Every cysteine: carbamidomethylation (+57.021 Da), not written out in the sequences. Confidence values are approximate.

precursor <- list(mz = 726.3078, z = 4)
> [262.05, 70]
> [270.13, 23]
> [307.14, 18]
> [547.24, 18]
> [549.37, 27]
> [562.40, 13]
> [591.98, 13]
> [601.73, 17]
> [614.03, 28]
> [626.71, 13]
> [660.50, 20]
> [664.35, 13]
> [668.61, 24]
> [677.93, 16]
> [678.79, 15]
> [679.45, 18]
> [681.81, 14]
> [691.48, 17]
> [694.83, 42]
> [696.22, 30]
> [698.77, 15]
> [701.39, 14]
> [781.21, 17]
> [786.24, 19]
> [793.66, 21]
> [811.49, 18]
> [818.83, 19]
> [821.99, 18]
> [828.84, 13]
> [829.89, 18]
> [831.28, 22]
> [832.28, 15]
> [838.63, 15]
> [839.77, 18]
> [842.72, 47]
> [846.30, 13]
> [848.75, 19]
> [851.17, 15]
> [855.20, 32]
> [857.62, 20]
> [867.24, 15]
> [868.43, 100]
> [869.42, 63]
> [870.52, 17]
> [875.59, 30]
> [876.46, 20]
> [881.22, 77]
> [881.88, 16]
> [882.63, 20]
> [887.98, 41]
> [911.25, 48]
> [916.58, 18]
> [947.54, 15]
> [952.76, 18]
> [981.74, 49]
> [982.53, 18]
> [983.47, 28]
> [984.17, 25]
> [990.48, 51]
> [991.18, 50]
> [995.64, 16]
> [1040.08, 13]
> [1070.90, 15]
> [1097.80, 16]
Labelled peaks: nothing assigned
Putative peptide: unassigned
Precursor neutral mass: 2901.202 Da

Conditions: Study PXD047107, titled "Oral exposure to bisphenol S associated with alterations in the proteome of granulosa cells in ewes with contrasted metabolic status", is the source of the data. Sample organism: Ovis aries. Recorded for this sample: strain: Ile-de-France; material: granulosa cells from preovulatory follicles; fraction: gel band 1. The protease used was trypsin. Mass spectrometer: LTQ Orbitrap Velos. Fragments were measured at unit resolution, so match them within 0.5 m/z.